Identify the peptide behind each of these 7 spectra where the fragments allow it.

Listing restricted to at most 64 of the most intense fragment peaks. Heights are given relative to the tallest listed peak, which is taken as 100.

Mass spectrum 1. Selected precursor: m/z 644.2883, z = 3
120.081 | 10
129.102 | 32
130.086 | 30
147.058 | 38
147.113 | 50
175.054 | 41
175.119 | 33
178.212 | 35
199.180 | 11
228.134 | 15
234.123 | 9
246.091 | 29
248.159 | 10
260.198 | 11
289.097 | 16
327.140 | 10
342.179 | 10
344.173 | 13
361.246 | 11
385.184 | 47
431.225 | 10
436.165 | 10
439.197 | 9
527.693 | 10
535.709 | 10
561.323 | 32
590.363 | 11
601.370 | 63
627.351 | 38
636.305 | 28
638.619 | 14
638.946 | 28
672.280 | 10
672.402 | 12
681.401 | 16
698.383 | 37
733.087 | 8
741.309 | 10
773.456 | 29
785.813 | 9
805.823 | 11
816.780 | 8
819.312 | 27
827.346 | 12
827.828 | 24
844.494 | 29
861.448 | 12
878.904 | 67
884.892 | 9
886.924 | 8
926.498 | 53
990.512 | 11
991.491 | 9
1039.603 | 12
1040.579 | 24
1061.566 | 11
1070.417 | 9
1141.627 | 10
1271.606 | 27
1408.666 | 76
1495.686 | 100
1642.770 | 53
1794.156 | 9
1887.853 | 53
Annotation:
* 120.081 = imm. F
* 129.102 = y1-H2O
* 130.086 = y1-NH3
* 147.058 = a1
* 147.113 = y1
* 175.054 = b1
* 260.198 = y2
* 289.097 = b2
* 361.246 = y3
* 431.225 = y7²⁺
* 436.165 = b3
* 439.197 = internal HAET
* 535.709 = b9²⁺
* 561.323 = y5
* 636.305 = y11²⁺
* 638.619 = p-NH3³⁺
* 698.383 = y6
* 785.813 = b13²⁺
* 827.828 = b14-NH3²⁺
* 861.448 = y7
* 878.904 = y15²⁺
* 1070.417 = b9
* 1271.606 = y11
* 1408.666 = y12
* 1495.686 = y13
* 1642.770 = y14
Possible identities:
#1 [+43.0058]-MNFSHGSHEYHAETIK, highly likely

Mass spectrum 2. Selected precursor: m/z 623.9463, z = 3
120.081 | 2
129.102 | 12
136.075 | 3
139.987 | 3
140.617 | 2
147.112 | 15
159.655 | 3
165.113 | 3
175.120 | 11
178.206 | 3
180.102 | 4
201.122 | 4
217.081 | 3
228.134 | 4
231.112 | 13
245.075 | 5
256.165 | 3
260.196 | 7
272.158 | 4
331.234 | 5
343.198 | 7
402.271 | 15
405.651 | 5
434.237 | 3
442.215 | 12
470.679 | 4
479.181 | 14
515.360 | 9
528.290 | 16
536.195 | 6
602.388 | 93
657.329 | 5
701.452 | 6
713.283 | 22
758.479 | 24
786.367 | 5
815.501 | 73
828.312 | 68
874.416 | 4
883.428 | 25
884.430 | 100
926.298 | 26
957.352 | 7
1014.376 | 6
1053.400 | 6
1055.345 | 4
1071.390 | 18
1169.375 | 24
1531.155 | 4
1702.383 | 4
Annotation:
* 129.102 = y1-H2O
* 147.112 = y1
* 201.122 = internal SL
* 217.081 = internal DE-CO
* 245.075 = internal DE
* 256.165 = internal LAA
* 260.196 = y2
* 272.158 = internal SLA
* 331.234 = y3
* 343.198 = internal SLAA
* 402.271 = y4
* 479.181 = b9-H3PO4²⁺
* 515.360 = y5
* 536.195 = b11-H3PO4²⁺
* 602.388 = y6
* 701.452 = y7
* 713.283 = b7-H3PO4
* 758.479 = y8
* 815.501 = y9
* 828.312 = b8-H3PO4
* 926.298 = b8
* 957.352 = b9-H3PO4
* 1014.376 = b10-H3PO4
* 1055.345 = b9
* 1071.390 = b11-H3PO4
* 1169.375 = b11
Possible identities:
#1 AARDDS[+79.9663]DDEGGVSLAAIK, highly likely

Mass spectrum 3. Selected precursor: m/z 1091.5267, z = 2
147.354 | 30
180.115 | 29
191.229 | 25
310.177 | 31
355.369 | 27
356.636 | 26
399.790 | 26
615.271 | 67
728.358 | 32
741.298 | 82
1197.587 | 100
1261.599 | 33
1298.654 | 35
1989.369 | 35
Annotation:
* 310.177 = y2
* 615.271 = b5
* 728.358 = b6
* 741.298 = y7
* 1197.587 = y11
Possible identities:
#1 GIC[+57.0215]FHIQQPLFVSGGDDYK as its M+1 isotope, highly likely

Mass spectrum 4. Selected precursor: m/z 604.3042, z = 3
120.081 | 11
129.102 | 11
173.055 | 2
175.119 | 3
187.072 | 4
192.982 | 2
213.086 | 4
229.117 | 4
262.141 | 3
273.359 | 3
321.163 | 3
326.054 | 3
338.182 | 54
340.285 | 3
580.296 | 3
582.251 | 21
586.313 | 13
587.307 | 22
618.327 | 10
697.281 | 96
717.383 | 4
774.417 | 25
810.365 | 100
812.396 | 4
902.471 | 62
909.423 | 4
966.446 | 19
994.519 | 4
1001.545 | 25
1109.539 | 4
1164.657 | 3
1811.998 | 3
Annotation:
* 120.081 = imm. F
* 175.119 = y1
* 229.117 = internal ID
* 338.182 = y2
* 582.251 = y4
* 618.327 = b5
* 697.281 = y5
* 717.383 = b6
* 774.417 = b7
* 810.365 = y6
* 902.471 = b9
* 909.423 = y7
* 966.446 = y8
* 1001.545 = b10
Possible identities:
#1 KNFIDVGAGVIDEDYR, almost certain

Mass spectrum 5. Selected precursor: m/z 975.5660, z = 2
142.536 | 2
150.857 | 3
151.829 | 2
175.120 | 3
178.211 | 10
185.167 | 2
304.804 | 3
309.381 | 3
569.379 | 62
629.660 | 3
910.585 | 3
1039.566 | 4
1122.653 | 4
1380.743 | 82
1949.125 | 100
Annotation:
* 175.120 = y1
* 569.379 = y5
* 910.585 = y8
* 1039.566 = b11
* 1122.653 = y10
* 1380.743 = b14
* 1949.125 = p
Possible identities:
#1 GAVLAATSRPDLLDPALLR as its M+1 isotope, about even

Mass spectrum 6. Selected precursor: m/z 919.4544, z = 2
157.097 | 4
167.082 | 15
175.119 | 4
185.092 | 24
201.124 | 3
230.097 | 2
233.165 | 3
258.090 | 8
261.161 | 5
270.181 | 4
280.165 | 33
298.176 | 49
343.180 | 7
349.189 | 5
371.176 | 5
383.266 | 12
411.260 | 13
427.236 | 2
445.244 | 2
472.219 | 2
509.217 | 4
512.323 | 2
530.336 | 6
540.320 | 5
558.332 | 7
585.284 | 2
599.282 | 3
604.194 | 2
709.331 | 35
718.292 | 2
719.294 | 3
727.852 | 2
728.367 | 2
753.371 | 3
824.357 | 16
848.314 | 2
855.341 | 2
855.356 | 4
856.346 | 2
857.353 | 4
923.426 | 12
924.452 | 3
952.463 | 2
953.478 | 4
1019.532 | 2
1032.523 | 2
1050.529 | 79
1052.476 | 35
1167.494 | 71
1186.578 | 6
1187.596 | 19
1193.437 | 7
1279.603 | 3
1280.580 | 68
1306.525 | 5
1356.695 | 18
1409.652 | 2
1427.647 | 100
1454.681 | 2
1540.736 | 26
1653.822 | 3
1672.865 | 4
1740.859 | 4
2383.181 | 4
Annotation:
* 157.097 = a2
* 167.082 = b2-H2O
* 175.119 = y1
* 185.092 = b2
* 201.124 = internal SI
* 233.165 = internal IF-CO
* 261.161 = internal IF
* 270.181 = a3
* 280.165 = b3-H2O
* 298.176 = b3
* 349.189 = y3
* 383.266 = a4
* 411.260 = b4
* 509.217 = y4
* 530.336 = a5
* 540.320 = b5-H2O
* 558.332 = b5
* 709.331 = y6
* 824.357 = y7
* 923.426 = y8
* 1052.476 = y9
* 1167.494 = y10
* 1280.580 = y11
* 1409.652 = y12-H2O
* 1427.647 = y12
* 1540.736 = y13
* 1653.822 = y14
* 1740.859 = y15
Possible identities:
#1 PSIIFIDEVDSLC[+57.0215]SSR, almost certain

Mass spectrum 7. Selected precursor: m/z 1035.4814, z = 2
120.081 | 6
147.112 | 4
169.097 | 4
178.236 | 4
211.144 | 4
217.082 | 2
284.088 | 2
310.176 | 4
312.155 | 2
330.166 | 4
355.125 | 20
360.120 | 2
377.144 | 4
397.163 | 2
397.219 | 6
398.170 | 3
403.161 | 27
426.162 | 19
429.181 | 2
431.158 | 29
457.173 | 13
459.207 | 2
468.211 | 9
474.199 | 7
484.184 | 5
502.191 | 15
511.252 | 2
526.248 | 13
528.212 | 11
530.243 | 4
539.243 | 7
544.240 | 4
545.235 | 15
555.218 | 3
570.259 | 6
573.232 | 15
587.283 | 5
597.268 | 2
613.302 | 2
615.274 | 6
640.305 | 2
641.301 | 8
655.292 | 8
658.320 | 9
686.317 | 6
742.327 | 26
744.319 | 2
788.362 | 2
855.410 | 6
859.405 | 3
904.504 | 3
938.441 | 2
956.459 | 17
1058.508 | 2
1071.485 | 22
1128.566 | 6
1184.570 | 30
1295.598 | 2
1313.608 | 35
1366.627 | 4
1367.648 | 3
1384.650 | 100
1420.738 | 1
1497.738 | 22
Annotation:
* 120.081 = imm. F
* 147.112 = y1
* 217.082 = internal DT
* 284.088 = internal D[-18.0106]DA
* 310.176 = y2
* 312.155 = internal LDT-H2O
* 330.166 = internal LDT
* 360.120 = internal FD[-18.0106]D
* 431.158 = internal AFD[-18.0106]D
* 459.207 = internal ELDT
* 474.199 = a5
* 484.184 = b5-H2O
* 502.191 = b5
* 526.248 = y4
* 545.235 = a6
* 555.218 = b6-H2O
* 573.232 = b6
* 655.292 = y5
* 658.320 = a7
* 686.317 = b7
* 742.327 = y6
* 855.410 = y7
* 938.441 = y8-H2O
* 956.459 = y8
* 1071.485 = y9
* 1184.570 = y10
* 1295.598 = y11-H2O
* 1313.608 = y11
* 1366.627 = y12-H2O
* 1384.650 = y12
* 1497.738 = y13
Possible identities:
#1 AAFD[-18.0106]DAIAELDTLSEESYK, about even
#2 AAFDD[-18.0106]AIAELDTLSEESYK, about even

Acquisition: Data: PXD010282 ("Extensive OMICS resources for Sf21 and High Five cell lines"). Organisms in this study: Spodoptera frugiperda and Trichoplusia ni. The peptides result from digestion with trypsin. These are deconvoluted peaks, so an ion of higher charge, the precursor included, can appear at its 1+ m/z.